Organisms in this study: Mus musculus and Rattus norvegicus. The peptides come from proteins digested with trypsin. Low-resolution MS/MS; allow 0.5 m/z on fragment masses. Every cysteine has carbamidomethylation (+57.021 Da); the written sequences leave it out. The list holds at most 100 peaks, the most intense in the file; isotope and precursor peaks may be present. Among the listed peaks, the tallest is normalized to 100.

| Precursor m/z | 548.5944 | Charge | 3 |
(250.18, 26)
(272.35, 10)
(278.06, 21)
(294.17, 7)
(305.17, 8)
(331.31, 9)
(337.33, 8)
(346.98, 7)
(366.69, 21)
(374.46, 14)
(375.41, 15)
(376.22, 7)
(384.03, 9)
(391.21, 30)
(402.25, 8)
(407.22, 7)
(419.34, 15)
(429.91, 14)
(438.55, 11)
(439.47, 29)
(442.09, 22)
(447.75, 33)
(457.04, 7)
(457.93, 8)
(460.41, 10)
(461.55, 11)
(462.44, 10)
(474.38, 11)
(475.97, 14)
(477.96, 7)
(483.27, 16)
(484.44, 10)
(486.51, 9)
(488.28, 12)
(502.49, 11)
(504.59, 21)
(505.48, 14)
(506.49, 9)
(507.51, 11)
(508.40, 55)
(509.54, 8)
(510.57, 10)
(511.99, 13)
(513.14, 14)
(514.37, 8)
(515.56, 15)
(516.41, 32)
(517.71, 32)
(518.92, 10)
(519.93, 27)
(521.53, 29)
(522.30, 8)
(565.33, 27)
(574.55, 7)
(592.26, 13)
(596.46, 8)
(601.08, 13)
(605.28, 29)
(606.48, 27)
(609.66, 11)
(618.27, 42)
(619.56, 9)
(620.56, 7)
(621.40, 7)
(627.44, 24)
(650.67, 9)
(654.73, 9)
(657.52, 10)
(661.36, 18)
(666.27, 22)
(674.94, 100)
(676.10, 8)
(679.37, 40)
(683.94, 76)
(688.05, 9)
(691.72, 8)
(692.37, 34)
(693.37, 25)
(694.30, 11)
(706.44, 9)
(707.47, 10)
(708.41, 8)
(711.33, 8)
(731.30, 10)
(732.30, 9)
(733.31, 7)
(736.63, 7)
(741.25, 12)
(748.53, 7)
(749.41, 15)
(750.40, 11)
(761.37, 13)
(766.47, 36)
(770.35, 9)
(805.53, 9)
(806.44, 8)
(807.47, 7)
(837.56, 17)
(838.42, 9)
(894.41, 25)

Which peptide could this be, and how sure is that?
  NYISNSAQSNGTLM[+15.9949]K, 99%

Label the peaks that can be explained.
250.18 = a2, 278.06 = b2, 294.17 = y2, 391.21 = b3, 407.22 = y3, 447.75 = y8²⁺, 483.27 = y9²⁺ or b9²⁺, 508.40 = y4, 509.54 = y4 M+1, 565.33 = y5, 592.26 = b5, 627.44 = y12²⁺, 661.36 = b6-H2O or y6-H2O, 679.37 = y6 or b6, 683.94 = y13²⁺, 749.41 = b14²⁺ or y7-NH3, 766.47 = y7, 894.41 = y8

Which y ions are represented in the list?
y2, y3, y4, y5, y7, y8, y12 and y13.

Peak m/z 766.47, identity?
Ion y7 is the peak at m/z 766.47: the last 7 residues (SNGTLMK), charge 1+.

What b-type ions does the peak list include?
b2, b3 and b5.

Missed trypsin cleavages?
The peptide contains none.